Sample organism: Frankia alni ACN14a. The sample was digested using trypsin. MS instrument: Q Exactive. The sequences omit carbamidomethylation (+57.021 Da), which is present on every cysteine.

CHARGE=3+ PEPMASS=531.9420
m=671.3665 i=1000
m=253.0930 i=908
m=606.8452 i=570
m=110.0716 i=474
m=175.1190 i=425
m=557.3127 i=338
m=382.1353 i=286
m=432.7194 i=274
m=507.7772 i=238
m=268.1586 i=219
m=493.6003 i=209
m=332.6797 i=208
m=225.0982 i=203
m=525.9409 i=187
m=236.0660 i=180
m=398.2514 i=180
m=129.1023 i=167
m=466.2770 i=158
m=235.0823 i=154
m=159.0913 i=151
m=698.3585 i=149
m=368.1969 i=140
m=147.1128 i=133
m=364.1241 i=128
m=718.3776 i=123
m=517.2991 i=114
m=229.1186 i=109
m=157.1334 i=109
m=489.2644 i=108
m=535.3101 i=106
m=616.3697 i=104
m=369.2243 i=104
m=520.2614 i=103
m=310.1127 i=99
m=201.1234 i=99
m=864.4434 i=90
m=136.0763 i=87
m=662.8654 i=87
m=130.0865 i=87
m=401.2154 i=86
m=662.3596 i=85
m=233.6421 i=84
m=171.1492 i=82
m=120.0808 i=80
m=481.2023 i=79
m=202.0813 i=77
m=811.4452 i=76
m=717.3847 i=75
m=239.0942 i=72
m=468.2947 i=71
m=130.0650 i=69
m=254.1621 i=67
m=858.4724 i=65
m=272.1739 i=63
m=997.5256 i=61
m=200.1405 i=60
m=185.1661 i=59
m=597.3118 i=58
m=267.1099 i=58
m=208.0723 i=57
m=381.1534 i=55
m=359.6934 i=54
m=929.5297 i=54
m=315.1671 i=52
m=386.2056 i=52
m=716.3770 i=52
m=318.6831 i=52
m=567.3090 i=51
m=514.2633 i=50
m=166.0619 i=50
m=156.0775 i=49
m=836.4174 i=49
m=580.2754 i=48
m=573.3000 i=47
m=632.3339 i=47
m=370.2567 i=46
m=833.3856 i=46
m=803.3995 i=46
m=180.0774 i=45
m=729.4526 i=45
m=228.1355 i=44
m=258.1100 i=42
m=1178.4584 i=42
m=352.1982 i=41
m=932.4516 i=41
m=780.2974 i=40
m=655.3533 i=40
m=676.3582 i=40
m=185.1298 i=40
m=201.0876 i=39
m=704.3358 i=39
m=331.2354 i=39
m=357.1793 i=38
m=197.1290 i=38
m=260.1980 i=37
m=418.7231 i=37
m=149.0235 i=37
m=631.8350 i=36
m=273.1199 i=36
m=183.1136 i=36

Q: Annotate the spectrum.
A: {"y1": 175.1190, "y3": 401.2154, "y4": 557.3127, "y8^2": 507.7772, "y10^2": 606.8452, "y11^2": 671.3665, "y12^3": 493.6003, "b2": 253.0930, "b3": 382.1353, "b4": 481.2023, "b5": 580.2754, "b10^2": 597.3118, "y6-NH3": 698.3585, "y7-NH3": 811.4452, "y8-NH3": 997.5256, "y11-H2O^2": 662.3596, "b2-H2O": 235.0823, "b3-H2O": 364.1241, "a2": 225.0982, "parent-H2O^3": 525.9409, "EV-CO internal": 201.1234, "EV internal": 229.1186, "RP internal": 254.1621, "HE internal": 267.1099, "EVVW internal": 514.2633, "Imm-H": 110.0716, "Imm-W": 159.0913, "y11-H2O^2 iso1": 662.8654}

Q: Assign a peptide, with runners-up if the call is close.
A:
#1 DHEVVWLTGRPER [near certain]